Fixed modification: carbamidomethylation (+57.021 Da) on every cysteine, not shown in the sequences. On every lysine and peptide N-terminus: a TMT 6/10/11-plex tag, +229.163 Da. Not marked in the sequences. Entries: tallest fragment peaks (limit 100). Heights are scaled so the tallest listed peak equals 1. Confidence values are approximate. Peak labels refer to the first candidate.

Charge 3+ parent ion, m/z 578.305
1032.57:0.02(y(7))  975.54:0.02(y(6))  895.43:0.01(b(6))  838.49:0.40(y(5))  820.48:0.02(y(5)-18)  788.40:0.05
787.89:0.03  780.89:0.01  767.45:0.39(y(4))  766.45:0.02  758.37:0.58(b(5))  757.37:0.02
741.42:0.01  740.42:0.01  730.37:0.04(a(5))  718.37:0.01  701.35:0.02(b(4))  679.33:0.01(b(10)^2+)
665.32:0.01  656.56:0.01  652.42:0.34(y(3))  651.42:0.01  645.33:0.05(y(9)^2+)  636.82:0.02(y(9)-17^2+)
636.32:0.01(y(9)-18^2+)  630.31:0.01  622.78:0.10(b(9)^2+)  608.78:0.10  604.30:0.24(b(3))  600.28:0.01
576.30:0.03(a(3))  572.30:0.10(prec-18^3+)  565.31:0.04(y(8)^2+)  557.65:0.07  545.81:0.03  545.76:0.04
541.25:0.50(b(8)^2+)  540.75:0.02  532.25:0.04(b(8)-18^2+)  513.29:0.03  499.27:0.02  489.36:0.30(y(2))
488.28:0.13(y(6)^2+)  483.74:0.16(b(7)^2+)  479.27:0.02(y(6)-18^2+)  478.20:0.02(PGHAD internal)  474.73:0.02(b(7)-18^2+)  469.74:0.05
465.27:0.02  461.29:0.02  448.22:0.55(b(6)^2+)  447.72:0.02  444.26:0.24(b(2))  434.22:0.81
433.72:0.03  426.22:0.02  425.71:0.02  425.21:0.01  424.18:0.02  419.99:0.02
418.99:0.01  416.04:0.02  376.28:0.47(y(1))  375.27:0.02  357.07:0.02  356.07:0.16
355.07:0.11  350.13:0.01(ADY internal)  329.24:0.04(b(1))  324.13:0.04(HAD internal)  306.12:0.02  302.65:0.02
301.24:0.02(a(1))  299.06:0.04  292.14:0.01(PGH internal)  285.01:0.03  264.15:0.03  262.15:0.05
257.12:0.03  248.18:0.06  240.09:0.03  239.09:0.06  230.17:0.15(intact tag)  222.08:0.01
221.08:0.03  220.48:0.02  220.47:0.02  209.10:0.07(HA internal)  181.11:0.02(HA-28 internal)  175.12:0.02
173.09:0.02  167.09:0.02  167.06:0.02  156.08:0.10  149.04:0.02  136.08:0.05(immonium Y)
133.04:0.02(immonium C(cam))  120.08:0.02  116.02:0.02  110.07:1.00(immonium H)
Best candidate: VDCPGHADYIK, probable, 90%
Modified residues: only the fixed ones; Calculated mass: 1731.9020 Da; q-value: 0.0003; Protein match: Elongation factor Tu (tuf, A0ABX6NCX7); Location: 80-90; Species: Oceanidesulfovibrio marinus; Residues whose order the peaks leave open: none

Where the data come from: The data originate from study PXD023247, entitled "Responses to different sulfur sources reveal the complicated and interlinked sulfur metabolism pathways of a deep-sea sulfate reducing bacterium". Sample organism: Oceanidesulfovibrio marinus. Sample details: run type: fraction series; strain: CS1; material: cells. Digestion protease: trypsin. Acquisition: HCD on Q Exactive Plus.